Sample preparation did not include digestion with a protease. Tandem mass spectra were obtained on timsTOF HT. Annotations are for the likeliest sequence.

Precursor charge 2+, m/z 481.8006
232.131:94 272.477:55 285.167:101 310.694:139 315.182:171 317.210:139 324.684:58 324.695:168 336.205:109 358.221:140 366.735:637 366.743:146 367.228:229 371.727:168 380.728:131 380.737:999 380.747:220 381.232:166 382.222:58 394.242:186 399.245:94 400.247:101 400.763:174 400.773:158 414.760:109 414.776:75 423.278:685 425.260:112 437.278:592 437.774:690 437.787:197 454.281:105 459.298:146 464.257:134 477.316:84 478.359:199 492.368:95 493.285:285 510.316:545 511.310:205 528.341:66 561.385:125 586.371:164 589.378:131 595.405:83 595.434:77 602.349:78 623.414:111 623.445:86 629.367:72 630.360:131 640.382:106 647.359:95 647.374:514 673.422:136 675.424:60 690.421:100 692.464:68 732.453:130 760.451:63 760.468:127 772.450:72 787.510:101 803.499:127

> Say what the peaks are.
380.737 [b6(2+)], 437.278 [b7(2+)], 510.316 [b4], 647.374 [b5], 493.285 [b4-NH3], 315.182 [b5-H2O(2+)], 371.727 [b6-H2O(2+)], 630.360 [b5-NH3], 285.167 [b2], 629.367 [b5-H2O], 760.451 [b6], 382.222 [b3]

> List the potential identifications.
RQPKHLLA (0.98)

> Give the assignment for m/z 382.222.
m/z 382.222 is b3: the first 3 residues (RQP), charge 1+.

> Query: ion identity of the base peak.
Identity of m/z 380.737: b6(2+) - the first 6 residues (RQPKHL), charge 2+.

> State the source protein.
Eukaryotic translation initiation factor 2 subunit 2 (Eif2s2, Q99L45), residues 229 to 236.

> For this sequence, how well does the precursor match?
The calculated m/z equals 481.7983; accordingly, the error equals +4.7 ppm.